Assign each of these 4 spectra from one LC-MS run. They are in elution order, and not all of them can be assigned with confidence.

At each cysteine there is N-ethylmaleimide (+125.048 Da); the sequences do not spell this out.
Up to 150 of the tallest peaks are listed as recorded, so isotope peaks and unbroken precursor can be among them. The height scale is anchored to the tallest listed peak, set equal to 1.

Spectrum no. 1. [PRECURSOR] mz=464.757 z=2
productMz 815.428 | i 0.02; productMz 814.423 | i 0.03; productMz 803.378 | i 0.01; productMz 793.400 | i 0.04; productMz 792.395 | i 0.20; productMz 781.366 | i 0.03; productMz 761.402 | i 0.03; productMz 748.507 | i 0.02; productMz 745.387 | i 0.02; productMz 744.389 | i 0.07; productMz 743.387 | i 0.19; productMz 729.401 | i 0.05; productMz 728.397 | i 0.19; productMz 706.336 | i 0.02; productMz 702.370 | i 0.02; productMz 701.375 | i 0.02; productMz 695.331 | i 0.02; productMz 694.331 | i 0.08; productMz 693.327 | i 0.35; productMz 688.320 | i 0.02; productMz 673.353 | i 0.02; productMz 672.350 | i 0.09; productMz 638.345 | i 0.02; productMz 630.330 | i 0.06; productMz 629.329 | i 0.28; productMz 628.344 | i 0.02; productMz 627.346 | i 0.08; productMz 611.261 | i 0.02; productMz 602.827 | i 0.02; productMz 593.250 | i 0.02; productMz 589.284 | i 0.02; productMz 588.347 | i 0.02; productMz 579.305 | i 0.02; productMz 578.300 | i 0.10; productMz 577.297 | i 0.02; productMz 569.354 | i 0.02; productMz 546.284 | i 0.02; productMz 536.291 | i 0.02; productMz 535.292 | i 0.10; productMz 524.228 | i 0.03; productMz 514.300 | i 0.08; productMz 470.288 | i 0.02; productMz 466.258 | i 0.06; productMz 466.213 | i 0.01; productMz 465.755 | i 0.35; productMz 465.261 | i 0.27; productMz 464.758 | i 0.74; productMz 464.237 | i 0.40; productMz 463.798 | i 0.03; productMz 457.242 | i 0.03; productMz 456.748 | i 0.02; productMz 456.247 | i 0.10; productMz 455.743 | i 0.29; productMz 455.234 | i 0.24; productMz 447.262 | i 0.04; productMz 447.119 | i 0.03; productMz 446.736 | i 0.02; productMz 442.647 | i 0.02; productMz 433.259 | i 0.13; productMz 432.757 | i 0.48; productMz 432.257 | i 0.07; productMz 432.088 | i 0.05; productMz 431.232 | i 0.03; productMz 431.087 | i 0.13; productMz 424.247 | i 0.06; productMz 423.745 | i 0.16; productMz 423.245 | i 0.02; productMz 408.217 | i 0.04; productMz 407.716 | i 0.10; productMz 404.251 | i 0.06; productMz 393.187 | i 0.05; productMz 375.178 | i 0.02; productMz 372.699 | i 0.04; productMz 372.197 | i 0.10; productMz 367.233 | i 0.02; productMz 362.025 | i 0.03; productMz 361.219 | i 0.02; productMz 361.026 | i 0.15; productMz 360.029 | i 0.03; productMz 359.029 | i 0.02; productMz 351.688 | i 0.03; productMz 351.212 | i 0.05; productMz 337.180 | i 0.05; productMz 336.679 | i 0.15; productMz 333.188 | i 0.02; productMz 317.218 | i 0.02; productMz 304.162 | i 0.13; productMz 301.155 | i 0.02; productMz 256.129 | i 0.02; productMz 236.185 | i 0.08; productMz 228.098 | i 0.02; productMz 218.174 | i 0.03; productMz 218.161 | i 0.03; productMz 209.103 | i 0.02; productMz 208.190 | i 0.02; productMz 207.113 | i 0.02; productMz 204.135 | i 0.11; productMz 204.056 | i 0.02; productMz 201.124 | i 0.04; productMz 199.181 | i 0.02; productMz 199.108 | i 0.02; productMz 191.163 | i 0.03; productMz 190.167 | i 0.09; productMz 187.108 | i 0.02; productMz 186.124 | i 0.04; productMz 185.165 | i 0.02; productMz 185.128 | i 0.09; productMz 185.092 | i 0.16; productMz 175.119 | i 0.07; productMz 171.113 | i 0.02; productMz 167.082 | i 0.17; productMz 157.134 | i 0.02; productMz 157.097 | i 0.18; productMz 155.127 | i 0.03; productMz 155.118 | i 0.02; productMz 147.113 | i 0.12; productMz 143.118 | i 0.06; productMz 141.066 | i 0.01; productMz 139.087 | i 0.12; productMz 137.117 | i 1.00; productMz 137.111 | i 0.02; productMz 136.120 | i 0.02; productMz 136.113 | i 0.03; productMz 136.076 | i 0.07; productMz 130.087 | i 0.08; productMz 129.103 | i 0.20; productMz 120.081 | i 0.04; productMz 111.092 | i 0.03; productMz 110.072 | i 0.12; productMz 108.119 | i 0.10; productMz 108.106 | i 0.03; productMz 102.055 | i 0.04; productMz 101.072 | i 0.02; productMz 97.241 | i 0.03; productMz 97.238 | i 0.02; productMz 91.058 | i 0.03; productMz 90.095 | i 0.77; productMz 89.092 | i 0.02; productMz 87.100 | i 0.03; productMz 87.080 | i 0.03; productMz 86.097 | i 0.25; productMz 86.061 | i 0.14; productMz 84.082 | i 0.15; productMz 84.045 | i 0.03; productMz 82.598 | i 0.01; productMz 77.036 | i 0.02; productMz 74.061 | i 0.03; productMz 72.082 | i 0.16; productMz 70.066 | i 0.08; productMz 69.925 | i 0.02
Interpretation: K[Label:13C(6)15N(2)]VDFVM[Oxidation]R[Label:13C(6)15N(4)], 75%
Assigned peaks: Imm-V 72.082 | Imm-F 120.081 | y1 185.128 | a2 208.190 | b2-H2O 218.174 | b2 236.185 | b3 351.212 | y3-CH4SO 367.233 | y3 431.232 | parent-CH4SO 2+ 432.757 | parent-CH4SO 2+ M+1 433.259 | parent 2+ 464.758 | parent 2+ M+1 465.261 | y4-CH4SO 514.300 | y4 578.300 | y4 M+1 579.305 | y5-CH4SO 629.329 | y5-CH4SO M+1 630.330 | y5 693.327 | y5 M+1 694.331 | y5 M+2 695.331 | y6-CH4SO 728.397 | y6-CH4SO M+1 729.401 | y6 792.395 | y6 M+1 793.400

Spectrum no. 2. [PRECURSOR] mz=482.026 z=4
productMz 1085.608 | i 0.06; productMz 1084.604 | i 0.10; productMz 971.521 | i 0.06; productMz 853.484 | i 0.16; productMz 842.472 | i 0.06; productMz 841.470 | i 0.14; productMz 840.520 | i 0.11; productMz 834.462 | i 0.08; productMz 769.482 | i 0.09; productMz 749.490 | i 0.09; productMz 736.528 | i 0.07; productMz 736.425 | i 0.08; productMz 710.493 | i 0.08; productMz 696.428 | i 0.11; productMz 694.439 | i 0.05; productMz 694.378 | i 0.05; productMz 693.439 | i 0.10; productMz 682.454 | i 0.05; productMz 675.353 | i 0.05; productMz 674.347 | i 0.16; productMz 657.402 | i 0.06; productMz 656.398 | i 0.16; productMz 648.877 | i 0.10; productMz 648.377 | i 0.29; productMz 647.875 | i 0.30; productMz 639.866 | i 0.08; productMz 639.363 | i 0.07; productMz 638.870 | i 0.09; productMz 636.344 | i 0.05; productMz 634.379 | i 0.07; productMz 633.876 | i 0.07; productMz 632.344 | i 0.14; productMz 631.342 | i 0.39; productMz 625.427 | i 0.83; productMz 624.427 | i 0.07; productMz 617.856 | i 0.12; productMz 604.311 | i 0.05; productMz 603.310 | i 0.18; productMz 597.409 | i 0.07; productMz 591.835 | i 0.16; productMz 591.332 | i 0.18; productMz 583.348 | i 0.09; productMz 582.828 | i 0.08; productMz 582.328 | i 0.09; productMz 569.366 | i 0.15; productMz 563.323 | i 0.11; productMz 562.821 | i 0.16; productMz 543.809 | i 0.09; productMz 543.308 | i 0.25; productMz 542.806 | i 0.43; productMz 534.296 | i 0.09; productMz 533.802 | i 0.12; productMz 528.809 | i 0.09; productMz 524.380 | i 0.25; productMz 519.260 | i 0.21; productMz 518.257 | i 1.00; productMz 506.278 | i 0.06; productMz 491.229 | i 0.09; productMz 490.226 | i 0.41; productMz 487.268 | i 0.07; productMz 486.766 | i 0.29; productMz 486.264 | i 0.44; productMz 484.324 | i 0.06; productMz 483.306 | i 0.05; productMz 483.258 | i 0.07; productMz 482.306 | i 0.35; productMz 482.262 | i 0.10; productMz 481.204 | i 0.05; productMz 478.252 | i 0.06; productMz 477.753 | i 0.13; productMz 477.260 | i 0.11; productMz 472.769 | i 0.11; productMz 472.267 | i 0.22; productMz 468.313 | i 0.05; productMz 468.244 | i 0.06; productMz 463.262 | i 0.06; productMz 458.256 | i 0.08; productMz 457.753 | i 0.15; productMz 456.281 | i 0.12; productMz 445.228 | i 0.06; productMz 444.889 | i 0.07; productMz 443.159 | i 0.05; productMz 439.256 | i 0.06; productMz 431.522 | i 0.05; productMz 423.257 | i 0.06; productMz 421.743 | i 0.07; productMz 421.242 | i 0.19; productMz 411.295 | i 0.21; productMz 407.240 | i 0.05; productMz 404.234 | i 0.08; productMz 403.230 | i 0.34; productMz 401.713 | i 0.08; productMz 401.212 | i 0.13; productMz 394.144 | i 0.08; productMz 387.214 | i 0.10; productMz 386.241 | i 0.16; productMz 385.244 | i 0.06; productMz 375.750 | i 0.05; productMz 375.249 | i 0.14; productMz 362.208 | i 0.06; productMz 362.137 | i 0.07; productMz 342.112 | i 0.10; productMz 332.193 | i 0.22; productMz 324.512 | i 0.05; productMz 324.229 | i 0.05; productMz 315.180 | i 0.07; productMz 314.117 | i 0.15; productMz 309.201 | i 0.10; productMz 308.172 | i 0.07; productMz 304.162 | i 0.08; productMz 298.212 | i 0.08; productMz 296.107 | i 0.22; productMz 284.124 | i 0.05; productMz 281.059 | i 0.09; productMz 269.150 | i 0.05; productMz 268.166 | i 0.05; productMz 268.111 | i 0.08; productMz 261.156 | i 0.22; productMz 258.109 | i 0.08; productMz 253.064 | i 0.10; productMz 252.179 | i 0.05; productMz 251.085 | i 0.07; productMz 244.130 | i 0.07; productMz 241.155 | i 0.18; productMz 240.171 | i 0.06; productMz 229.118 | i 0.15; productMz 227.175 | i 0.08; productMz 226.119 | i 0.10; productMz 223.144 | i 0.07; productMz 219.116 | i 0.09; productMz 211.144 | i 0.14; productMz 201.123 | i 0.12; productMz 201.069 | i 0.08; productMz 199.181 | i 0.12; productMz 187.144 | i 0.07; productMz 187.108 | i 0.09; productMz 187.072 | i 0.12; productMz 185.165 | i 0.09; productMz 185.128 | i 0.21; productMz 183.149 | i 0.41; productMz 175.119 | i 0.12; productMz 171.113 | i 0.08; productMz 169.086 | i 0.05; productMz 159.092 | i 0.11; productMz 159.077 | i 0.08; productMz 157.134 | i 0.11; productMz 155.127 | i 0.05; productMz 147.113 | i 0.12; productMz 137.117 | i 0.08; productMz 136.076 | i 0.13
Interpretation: [Acetyl]-KHVLQWHIPIIDAANK, 80%
Assigned peaks: y1 147.113 | Imm-W 159.092 | b1 171.113 | y2-NH3 244.130 | internal DAA 258.109 | y2 261.156 | b2 308.172 | internal IPI 324.229 | b7 3+ 324.512 | y3 332.193 | b8 3+ 362.208 | y4 403.230 | y4 M+1 404.234 | b3 407.240 | y8 2+ 421.242 | y8 2+ M+1 421.743 | internal PIID 439.256 | b7-H2O 2+ 477.260 | b7-NH3 2+ 477.753 | b7-NH3 2+ M+1 478.252 | b7 2+ 486.264 | b7 2+ M+1 486.766 | b7 2+ M+2 487.268 | y5 518.257 | y5 M+1 519.260 | b8-H2O 2+ 533.802 | b8-NH3 2+ 534.296 | b8 2+ 542.806 | b8 2+ M+1 543.308 | b8 2+ M+2 543.809 | b9-H2O 2+ 582.328 | b9-H2O 2+ M+1 582.828 | b9 2+ 591.332 | b9 2+ M+1 591.835 | y6 631.342 | y6 M+1 632.344 | b10-H2O 2+ 638.870 | b10 2+ 647.875 | b10 2+ M+1 648.377 | b10 2+ M+2 648.877 | y12-H2O 2+ 694.378 | b6 834.462 | b7 971.521 | b8 1084.604 | b8 M+1 1085.608

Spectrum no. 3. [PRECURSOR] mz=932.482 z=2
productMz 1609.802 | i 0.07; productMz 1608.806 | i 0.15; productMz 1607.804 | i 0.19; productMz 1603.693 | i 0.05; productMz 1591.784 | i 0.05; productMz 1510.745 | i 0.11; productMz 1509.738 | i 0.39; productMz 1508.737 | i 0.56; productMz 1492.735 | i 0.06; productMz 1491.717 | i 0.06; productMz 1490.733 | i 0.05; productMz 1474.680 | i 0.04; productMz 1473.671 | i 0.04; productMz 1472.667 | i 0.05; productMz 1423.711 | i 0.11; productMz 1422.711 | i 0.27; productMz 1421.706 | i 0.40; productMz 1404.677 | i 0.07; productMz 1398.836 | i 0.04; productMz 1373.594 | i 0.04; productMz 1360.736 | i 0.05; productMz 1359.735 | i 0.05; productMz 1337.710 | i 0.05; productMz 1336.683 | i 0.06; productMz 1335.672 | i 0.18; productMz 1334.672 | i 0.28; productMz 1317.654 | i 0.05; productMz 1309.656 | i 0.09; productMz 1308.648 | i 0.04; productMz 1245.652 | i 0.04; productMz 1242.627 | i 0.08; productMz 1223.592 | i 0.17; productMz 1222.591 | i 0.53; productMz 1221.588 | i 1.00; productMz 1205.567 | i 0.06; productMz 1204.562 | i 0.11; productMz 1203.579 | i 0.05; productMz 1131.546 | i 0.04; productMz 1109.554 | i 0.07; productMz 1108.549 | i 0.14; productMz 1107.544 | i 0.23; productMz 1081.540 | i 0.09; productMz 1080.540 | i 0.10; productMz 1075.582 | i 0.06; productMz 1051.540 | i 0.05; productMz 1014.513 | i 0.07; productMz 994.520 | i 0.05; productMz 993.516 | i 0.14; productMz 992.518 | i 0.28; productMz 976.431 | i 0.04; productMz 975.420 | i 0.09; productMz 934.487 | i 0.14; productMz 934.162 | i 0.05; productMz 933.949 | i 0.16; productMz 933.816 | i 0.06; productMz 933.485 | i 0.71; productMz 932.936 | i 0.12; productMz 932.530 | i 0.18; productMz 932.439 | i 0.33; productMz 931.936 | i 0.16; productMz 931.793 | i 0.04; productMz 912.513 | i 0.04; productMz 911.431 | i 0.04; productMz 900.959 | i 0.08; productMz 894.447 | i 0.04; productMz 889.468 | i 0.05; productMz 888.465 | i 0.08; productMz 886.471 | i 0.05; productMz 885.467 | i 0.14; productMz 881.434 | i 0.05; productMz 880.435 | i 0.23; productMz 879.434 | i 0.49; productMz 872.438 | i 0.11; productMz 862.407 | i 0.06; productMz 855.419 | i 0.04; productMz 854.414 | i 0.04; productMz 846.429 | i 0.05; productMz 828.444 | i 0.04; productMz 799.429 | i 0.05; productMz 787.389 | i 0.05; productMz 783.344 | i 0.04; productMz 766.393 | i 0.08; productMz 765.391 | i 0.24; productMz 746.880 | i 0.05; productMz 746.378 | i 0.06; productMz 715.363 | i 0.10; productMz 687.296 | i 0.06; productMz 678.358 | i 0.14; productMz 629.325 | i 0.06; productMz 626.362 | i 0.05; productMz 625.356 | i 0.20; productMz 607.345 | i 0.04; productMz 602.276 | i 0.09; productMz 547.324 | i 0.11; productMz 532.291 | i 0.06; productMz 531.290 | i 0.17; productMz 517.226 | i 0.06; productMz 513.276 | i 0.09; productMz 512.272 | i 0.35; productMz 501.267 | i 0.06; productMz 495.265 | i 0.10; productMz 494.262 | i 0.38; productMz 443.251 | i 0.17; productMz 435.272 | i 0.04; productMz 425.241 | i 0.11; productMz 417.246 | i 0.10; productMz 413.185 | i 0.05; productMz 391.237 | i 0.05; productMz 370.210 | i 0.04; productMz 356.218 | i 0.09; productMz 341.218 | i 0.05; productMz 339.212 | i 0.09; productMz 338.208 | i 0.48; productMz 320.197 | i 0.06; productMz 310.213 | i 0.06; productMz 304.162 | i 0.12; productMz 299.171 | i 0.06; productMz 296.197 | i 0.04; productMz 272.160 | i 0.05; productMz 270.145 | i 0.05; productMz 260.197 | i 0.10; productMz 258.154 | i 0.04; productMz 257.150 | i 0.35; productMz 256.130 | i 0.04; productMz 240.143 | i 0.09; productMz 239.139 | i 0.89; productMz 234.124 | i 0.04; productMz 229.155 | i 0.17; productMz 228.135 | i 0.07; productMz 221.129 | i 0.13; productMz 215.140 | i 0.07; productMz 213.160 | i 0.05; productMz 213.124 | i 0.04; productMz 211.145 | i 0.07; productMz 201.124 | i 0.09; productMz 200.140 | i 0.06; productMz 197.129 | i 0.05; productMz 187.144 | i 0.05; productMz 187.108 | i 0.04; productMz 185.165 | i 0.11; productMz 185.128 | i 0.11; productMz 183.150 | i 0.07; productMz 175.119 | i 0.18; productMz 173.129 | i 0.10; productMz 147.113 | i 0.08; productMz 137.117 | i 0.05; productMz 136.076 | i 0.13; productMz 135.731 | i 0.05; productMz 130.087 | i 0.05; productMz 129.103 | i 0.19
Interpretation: [Acetyl]-ITVSSINDINSFNLER, 75%
Assigned peaks: internal TV-CO 173.129 | y1 175.119 | internal VS 187.108 | internal IN-CO 200.140 | internal TV 201.124 | internal IN 228.135 | a2 229.155 | b2-H2O 239.139 | b2-H2O M+1 240.143 | b2 257.150 | b2 M+1 258.154 | y2 304.162 | b3-H2O 338.208 | b3-H2O M+1 339.212 | b3 356.218 | y3 417.246 | b4-H2O 425.241 | b4 443.251 | b5-H2O 512.272 | y4-H2O 513.276 | y4 531.290 | y4 M+1 532.291 | b6-H2O 625.356 | b6-H2O M+1 626.362 | y5 678.358 | y6 765.391 | y6 M+1 766.393 | b8-NH3 855.419 | y7-NH3 862.407 | b8 872.438 | y7 879.434 | y7 M+1 880.435 | y7 M+2 881.434 | y8 992.518 | y8 M+1 993.516 | y8 M+2 994.520 | y9 1107.544 | y9 M+1 1108.549 | y9 M+2 1109.554 | y10-H2O 1203.579 | y10-NH3 1204.562 | y10-NH3 M+1 1205.567 | y10 1221.588 | y10 M+1 1222.591 | y10 M+2 1223.592 | y11-NH3 1317.654 | y11 1334.672 | y11 M+1 1335.672 | y11 M+2 1336.683 | y12-NH3 1404.677 | y12 1421.706 | y12 M+1 1422.711 | y12 M+2 1423.711 | y13-H2O 1490.733 | y13-NH3 1491.717 | y13 1508.737 | y13 M+1 1509.738 | y13 M+2 1510.745 | y14 1607.804 | y14 M+1 1608.806 | y14 M+2 1609.802

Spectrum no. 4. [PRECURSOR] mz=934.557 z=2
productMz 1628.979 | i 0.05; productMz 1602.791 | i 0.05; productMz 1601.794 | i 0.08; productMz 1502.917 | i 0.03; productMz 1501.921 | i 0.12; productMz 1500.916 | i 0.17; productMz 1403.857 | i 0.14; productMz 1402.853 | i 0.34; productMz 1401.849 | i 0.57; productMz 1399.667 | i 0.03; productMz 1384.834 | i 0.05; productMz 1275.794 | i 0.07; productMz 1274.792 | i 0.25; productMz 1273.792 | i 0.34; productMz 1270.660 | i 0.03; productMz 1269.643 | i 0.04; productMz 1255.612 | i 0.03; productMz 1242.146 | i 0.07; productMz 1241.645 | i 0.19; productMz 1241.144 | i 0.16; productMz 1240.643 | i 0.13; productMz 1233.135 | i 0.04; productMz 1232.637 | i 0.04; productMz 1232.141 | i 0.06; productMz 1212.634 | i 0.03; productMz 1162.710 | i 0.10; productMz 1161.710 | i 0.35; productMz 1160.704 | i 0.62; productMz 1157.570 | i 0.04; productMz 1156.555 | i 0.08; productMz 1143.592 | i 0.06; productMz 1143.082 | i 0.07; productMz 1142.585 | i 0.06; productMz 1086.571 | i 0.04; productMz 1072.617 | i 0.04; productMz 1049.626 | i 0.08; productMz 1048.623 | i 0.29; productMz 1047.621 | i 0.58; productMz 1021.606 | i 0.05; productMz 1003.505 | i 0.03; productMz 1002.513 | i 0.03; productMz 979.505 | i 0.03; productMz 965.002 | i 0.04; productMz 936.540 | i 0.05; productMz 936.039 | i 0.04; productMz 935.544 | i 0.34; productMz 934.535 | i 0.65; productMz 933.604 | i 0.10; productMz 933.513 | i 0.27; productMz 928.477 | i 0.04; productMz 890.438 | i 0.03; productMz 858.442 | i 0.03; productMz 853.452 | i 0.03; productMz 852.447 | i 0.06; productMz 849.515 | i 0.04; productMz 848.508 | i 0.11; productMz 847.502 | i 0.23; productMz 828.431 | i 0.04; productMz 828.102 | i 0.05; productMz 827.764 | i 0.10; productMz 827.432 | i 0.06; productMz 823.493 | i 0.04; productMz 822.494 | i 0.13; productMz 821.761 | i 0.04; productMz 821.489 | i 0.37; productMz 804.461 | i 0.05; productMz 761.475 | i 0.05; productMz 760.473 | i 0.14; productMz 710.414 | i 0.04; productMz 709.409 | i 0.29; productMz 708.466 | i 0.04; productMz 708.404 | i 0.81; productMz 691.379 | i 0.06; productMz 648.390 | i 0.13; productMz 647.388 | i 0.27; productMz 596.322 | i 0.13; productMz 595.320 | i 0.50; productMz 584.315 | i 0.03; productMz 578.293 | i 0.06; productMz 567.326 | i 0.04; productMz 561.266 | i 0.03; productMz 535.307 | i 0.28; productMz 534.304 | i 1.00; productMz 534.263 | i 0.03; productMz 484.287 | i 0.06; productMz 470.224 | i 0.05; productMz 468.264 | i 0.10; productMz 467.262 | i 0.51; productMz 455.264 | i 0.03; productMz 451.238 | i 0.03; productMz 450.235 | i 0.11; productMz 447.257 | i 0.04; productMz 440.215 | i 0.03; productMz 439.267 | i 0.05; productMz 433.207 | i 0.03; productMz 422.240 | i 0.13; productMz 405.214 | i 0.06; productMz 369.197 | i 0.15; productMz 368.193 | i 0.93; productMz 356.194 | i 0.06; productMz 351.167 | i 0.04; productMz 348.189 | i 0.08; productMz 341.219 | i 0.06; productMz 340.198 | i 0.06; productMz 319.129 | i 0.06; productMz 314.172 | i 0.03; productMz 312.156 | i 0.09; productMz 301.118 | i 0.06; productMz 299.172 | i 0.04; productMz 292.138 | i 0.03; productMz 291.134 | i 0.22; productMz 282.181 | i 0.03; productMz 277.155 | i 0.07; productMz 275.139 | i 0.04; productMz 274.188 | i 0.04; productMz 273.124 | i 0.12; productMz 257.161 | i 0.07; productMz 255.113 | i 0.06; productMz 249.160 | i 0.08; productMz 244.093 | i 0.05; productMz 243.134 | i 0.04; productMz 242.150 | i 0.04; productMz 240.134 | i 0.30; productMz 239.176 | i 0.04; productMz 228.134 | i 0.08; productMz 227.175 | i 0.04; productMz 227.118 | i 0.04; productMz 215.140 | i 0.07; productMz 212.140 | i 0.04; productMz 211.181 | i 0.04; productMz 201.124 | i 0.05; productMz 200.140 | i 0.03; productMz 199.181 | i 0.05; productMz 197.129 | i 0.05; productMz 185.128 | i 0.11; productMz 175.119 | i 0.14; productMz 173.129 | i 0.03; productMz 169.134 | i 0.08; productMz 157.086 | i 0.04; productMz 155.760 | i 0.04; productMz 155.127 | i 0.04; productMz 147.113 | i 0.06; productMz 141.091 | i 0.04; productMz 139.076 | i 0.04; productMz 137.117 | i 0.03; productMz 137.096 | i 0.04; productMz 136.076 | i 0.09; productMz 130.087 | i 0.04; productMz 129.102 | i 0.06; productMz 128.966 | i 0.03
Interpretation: [Delta:H(2)C(2)]-VNQVQIILSSILPYVR, 85%
Source protein: Serine/threonine-protein phosphatase PP2A 65 kDa regulatory subunit (Pp2A-29B, P36179)
Assigned peaks: Imm-Y 136.076 | internal LS-CO 173.129 | y1 175.119 | internal II-CO 199.181 | internal QV-CO 200.140 | internal LS 201.124 | a2 212.140 | internal II 227.175 | internal QV 228.134 | b2 240.134 | internal QI 242.150 | y2-NH3 257.161 | y2 274.188 | a3 340.198 | internal VQI 341.219 | b3-NH3 351.167 | internal QVQ 356.194 | b3 368.193 | b3 M+1 369.197 | a4 439.267 | b4-NH3 450.235 | b4-NH3 M+1 451.238 | b4 467.262 | b4 M+1 468.264 | y4 534.304 | y4 M+1 535.307 | a5 567.326 | b5-NH3 578.293 | b5 595.320 | b5 M+1 596.322 | y5 647.388 | y5 M+1 648.390 | b6-NH3 691.379 | b6 708.404 | b6 M+1 709.409 | b6 M+2 710.414 | y6 760.473 | y6 M+1 761.475 | b7-NH3 804.461 | b7 821.489 | b7 M+1 822.494 | b7 M+2 823.493 | y7 847.502 | y7 M+1 848.508 | y7 M+2 849.515 | b9 1021.606 | y9 1047.621 | y9 M+1 1048.623 | y9 M+2 1049.626 | y10 1160.704 | y10 M+1 1161.710 | y10 M+2 1162.710 | y11 1273.792 | y11 M+1 1274.792 | y11 M+2 1275.794 | y12 1401.849 | y12 M+1 1402.853 | y12 M+2 1403.857 | y13 1500.916 | y13 M+1 1501.921 | y13 M+2 1502.917 | y14 1628.979

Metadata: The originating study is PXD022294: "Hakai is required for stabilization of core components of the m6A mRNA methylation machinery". Source organism: Drosophila melanogaster. Experimental condition: strain: S2R+; material: cells; silac mix: Hakai knockdown (heavy) vs lacZ control knockdown (light), forward. Enzyme: trypsin. The mass spectrometer used was Q Exactive Plus, with HCD as the fragmentation method.